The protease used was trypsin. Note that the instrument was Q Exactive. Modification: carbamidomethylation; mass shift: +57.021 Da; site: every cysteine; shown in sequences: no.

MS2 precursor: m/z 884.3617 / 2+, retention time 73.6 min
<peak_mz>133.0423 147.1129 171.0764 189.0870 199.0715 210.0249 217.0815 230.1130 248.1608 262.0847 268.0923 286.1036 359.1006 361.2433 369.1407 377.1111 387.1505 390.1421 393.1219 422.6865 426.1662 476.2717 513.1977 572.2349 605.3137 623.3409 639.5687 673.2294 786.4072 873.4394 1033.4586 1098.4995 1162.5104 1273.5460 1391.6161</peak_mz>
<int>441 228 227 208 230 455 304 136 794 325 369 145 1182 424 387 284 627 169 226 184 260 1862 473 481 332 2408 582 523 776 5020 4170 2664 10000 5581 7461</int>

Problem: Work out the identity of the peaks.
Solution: 147.1129 y(1), 248.1608 y(2), 361.2433 y(3), 476.2717 y(4), 623.3409 y(5), 786.4072 y(6), 873.4394 y(7), 1033.4586 y(8), 1162.5104 y(9), 1391.6161 y(11), 217.0815 b(2), 377.1111 b(3), 1273.5460 y(10)-NH3, 199.0715 b(2)-H2O, 359.1006 b(3)-H2O, 189.0870 a(2), 230.1130 int. TQ, 262.0847 int. TC, 390.1421 int. CTQ, 426.1662 int. YFN[+0.9840], 513.1977 int. SYFN[+0.9840], 133.0423 Imm-C(cam)

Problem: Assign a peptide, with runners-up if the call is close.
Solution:
1) DTCTQECSYFN[+0.9840]ITK: 0.99

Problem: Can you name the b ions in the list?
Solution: b2 and b3.

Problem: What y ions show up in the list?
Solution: y1, y2, y3, y4, y5, y6, y7, y8, y9 and y11.

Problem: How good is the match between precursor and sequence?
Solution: The error is -2.2 ppm, given a calculated m/z of 884.3637.